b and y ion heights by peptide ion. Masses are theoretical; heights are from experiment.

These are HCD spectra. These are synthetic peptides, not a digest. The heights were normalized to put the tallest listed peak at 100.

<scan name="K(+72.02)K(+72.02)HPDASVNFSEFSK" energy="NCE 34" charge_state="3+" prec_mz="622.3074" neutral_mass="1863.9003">
<mass>147.113 201.123 234.145 372.682 375.693 381.213 401.239 411.211 454.727 504.261 510.256 538.298 561.283 597.288 634.817 635.351 664.312 744.356 750.378 821.415 858.399 908.447 957.468 1007.516 1044.500 1115.537 1121.559 1230.564 1327.616</mass>
<relInt>21 4 30 3 84 41 21 42 38 4 21 100 11 67 2 2 4 55 19 29 99 63 17 18 7 8 18 4 3</relInt>
<assignment>"y_1" "b_2^2" "y_2" "y_6^2" "b_5^2" "y_3" "b_2" "b_6^2" "b_7^2" "b_8^2" "y_4" "b_3" "b_9^2" "y_5" "b_10^2" "b_4" "y_12^2" "y_6" "b_5" "b_6" "y_7" "b_7" "y_8" "b_8" "y_9" "y_10" "b_9" "y_11" "y_12"</assignment>
</scan>

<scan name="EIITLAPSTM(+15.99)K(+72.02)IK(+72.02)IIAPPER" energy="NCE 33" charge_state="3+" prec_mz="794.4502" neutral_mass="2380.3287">
<mass>175.119 243.134 249.637 285.156 304.162 401.214 498.267 554.840 569.304 654.898 682.388 795.472 995.588 1108.672 1308.789</mass>
<relInt>7 1 3 1 1 4 100 1 39 1 34 49 33 22 13</relInt>
<assignment>"y_1" "b_2" "y_4^2" "y_5^2" "y_2" "y_3" "y_4" "y_9^2" "y_5" "y_10^2" "y_6" "y_7" "y_8" "y_9" "y_10"</assignment>
</scan>

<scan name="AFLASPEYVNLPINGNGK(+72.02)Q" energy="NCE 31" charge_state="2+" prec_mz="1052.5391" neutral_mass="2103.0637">
<mass>147.076 219.113 332.197 347.193 403.234 490.266 575.278 587.319 613.330 716.361 759.383 851.426 879.425 943.486 978.493 979.505 1092.536 1126.585 1205.620 1302.673</mass>
<relInt>52 42 83 79 13 43 3 3 1 100 2 16 20 1 28 10 24 2 80 5</relInt>
<assignment>"y_1" "b_2" "b_3" "y_2" "b_4" "b_5" "y_5" "b_6" "y_11^2" "b_7" "y_13^2" "y_15^2" "b_8" "y_17^2" "b_9" "b_18^2" "b_10" "y_10" "b_11" "b_12"</assignment>
</scan>

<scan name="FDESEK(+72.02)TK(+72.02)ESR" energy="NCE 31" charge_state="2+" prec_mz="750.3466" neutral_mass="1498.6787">
<mass>175.119 262.151 263.103 391.194 392.145 446.740 455.195 479.177 511.262 555.253 591.310 608.220 619.299 692.357 808.336 892.473 1021.516 1108.548 1237.591 1352.618</mass>
<relInt>100 20 25 20 5 3 3 2 5 2 14 2 2 36 1 18 15 18 10 1</relInt>
<assignment>"y_1" "y_2" "b_2" "y_3" "b_3" "y_6^2" "b_7^2" "b_4" "y_7^2" "b_8^2" "y_4" "b_5" "y_9^2" "y_5" "b_6" "y_6" "y_7" "y_8" "y_9" "y_10"</assignment>
</scan>

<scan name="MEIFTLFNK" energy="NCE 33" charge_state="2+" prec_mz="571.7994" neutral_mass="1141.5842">
<mass>147.113 261.090 261.156 261.158 374.174 408.224 521.308 622.356 769.424 882.508 1011.551</mass>
<relInt>14 100 33 33 11 34 18 34 44 42 13</relInt>
<assignment>"y_1" "b_2" "y_2" "y_4^2" "b_3" "y_3" "y_4" "y_5" "y_6" "y_7" "y_8"</assignment>
</scan>

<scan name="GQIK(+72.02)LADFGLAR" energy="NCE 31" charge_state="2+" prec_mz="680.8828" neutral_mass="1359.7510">
<mass>175.119 186.087 246.156 299.171 359.240 375.201 416.262 499.287 531.801 558.308 563.330 588.343 612.372 678.357 683.409 749.394 862.478 945.504 1062.594 1115.609 1175.678</mass>
<relInt>21 100 9 19 3 1 9 16 3 2 36 3 3 19 2 60 87 1 42 1 21</relInt>
<assignment>"y_1" "b_2" "y_2" "b_3" "y_3" "y_7^2" "y_4" "b_4" "y_9^2" "b_10^2" "y_5" "y_10^2" "b_5" "y_6" "b_6" "y_7" "y_8" "b_8" "y_9" "b_10" "y_10"</assignment>
</scan>

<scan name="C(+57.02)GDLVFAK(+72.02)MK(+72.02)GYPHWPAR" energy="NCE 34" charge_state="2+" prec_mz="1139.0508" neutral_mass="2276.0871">
<mass>175.119 246.156 343.209 529.288 666.347 763.400 866.935 916.469 926.463 983.485 1183.601 1314.641 1514.757 1585.794 1732.863 1831.931</mass>
<relInt>32 4 100 35 9 99 7 4 21 71 66 80 46 64 78 16</relInt>
<assignment>"y_1" "y_2" "y_3" "y_4" "y_5" "y_6" "y_13^2" "y_14^2" "y_7" "y_8" "y_9" "y_10" "y_11" "y_12" "y_13" "y_14"</assignment>
</scan>

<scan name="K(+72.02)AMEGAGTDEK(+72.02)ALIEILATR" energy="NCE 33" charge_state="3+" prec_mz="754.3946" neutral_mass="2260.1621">
<mass>175.119 272.160 276.167 347.204 403.201 408.253 460.288 532.244 573.372 589.265 631.782 660.302 667.301 702.414 717.324 723.843 815.499 818.371 928.583 933.398 999.620 1062.441 1199.736 1262.557 1328.778 1333.594 1443.805 1446.678 1688.805</mass>
<relInt>16 19 15 40 17 1 34 11 46 5 12 15 10 100 4 3 90 6 69 13 66 27 11 6 3 16 2 5 1</relInt>
<assignment>"y_1" "b_2" "y_2" "y_3" "b_3" "y_7^2" "y_4" "b_4" "y_5" "b_5" "b_11^2" "b_6" "b_12^2" "y_6" "b_7" "b_13^2" "y_7" "b_8" "y_8" "b_9" "y_9" "b_10" "y_10" "b_11" "y_11" "b_12" "y_12" "b_13" "b_15"</assignment>
</scan>

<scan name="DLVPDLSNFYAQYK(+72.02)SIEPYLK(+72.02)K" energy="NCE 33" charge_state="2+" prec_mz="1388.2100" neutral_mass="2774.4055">
<mass>147.113 229.118 328.187 347.229 425.239 460.313 623.376 720.429 849.472 962.556 1049.588 1249.704 1412.767 1540.826 1611.863</mass>
<relInt>7 53 7 59 5 31 8 100 15 6 18 10 12 2 6</relInt>
<assignment>"y_1" "b_2" "b_3" "y_2" "b_4" "y_3" "y_4" "y_5" "y_6" "y_7" "y_8" "y_9" "y_10" "y_11" "y_12"</assignment>
</scan>

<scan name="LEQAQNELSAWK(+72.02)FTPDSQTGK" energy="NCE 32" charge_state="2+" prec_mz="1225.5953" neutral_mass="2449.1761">
<mass>147.113 204.134 243.134 305.182 371.193 433.241 442.230 520.273 570.288 635.299 719.354 732.352 813.374 833.400 980.468 1004.984 1013.490 1084.527 1104.532 1180.584 1366.664 1437.701 1470.722 1524.733</mass>
<relInt>19 10 3 10 37 22 14 29 38 26 4 100 12 57 70 12 17 18 24 28 48 31 7 21</relInt>
<assignment>"y_1" "y_2" "b_2" "y_3" "b_3" "y_4" "b_4" "y_5" "b_5" "y_6" "y_12^2" "y_7" "b_7" "y_8" "y_9" "y_17^2" "b_9" "b_10" "y_19^2" "y_10" "y_11" "y_12" "b_12" "y_13"</assignment>
</scan>

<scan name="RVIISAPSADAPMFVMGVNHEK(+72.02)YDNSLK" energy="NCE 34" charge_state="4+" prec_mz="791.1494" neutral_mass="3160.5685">
<mass>147.113 256.177 260.197 320.711 347.229 369.237 369.261 412.753 461.272 482.345 505.785 541.304 569.377 576.299 589.830 603.293 640.414 660.315 694.333 709.849 738.360 739.362 803.880 824.499 841.395 853.414 895.536 926.949 939.478 992.469 1002.496 1010.563 1040.995 1047.535 1068.521 1076.514 1081.600 1134.027 1169.546 1205.580 1213.062 1261.588 1309.693 1319.623 1418.691 1475.713 1606.753 1705.821 1852.890</mass>
<relInt>10 1 7 1 7 2 7 3 14 13 3 3 17 5 1 3 100 4 4 2 13 11 23 11 1 18 5 27 10 11 1 61 33 1 10 4 35 3 1 10 2 1 2 15 2 15 11 4 1</relInt>
<assignment>"y_1" "b_2" "y_2" "b_6^2" "y_3" "b_7^2" "b_3" "b_8^2" "y_4" "b_4" "b_10^2" "b_11^2" "b_5" "y_5" "b_12^2" "y_9^2" "b_6" "y_10^2" "y_17^3" "y_11^2" "y_12^2" "y_6" "y_13^2" "b_8" "y_22^3" "y_14^2" "b_9" "y_15^2" "y_7" "y_16^2" "y_27^3" "b_10" "y_17^2" "b_20^2" "y_8" "y_18^2" "b_11" "y_19^2" "y_20^2" "y_9" "y_21^2" "y_22^2" "b_13" "y_10" "y_11" "y_12" "y_13" "y_14" "y_15"</assignment>
</scan>

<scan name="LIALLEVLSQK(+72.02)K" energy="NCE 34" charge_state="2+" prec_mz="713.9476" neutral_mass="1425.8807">
<mass>147.113 227.175 298.213 347.229 411.297 475.287 508.803 524.381 562.320 653.423 657.406 675.404 752.492 774.472 903.515 1016.599 1129.683 1200.720 1313.804</mass>
<relInt>7 76 100 37 26 12 1 4 63 5 2 43 5 39 62 61 25 58 3</relInt>
<assignment>"y_1" "b_2" "b_3" "y_2" "b_4" "y_3" "y_8^2" "b_5" "y_4" "b_6" "y_11^2" "y_5" "b_7" "y_6" "y_7" "y_8" "y_9" "y_10" "y_11"</assignment>
</scan>